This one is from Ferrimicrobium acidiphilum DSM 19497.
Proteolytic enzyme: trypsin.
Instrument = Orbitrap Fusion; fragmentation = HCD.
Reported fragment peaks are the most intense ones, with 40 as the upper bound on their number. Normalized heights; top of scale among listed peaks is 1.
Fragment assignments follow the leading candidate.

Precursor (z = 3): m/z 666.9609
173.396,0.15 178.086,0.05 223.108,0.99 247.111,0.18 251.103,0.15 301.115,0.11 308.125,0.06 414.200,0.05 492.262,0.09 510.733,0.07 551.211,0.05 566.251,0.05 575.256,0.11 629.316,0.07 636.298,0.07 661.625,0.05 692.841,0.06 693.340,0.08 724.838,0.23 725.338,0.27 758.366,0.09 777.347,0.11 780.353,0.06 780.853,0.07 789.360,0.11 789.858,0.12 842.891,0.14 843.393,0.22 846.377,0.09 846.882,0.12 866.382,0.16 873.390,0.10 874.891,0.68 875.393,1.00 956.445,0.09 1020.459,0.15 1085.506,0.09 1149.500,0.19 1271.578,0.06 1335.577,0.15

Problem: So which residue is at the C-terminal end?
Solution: That is arginine (R).

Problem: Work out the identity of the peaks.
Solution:
ion	m/z
a2	223.108
b2	251.103
int(GNE)	301.115
b3	308.125
int(GNEL)	414.200
y4	492.262
y8^2	510.733
b5	551.211
y9-H2O^2	566.251
y9^2	575.256
y5	629.316
y11-CH4SO^2	692.841
y11-CH4SO^2 isotope	693.340
y11^2	724.838
y11^2 isotope	725.338
y6	758.366
y12-H2O^2	780.353
y12-NH3^2	780.853
y12^2	789.360
y12^2 isotope	789.858
y14-CH4SO^2	842.891
y14-CH4SO^2 isotope	843.393
y13^2	846.377
y13^2 isotope	846.882
y14-NH3^2	866.382
y7	873.390
y14^2	874.891
y14^2 isotope	875.393
y8	1020.459
y9-CH4SO	1085.506
y9	1149.500
y10-CH4SO	1271.578
y10	1335.577

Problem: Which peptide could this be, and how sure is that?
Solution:
* SYGNELWEFDEHGLM(ox)R | 99%

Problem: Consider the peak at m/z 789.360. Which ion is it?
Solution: That's y12^2 at m/z 789.360, in other words the last 12 residues (ELWEFDEHGLMR), charge 2+.

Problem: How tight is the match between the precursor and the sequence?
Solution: Calc. m/z 666.9599, error +1.5 ppm.

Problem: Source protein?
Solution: SnoaL-like domain protein (FEAC_10700, A0A0D8FV33), residues 104 to 119.

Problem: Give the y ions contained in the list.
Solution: y4, y5, y6, y7, y8, y9, y10, y11, y12, y13 and y14.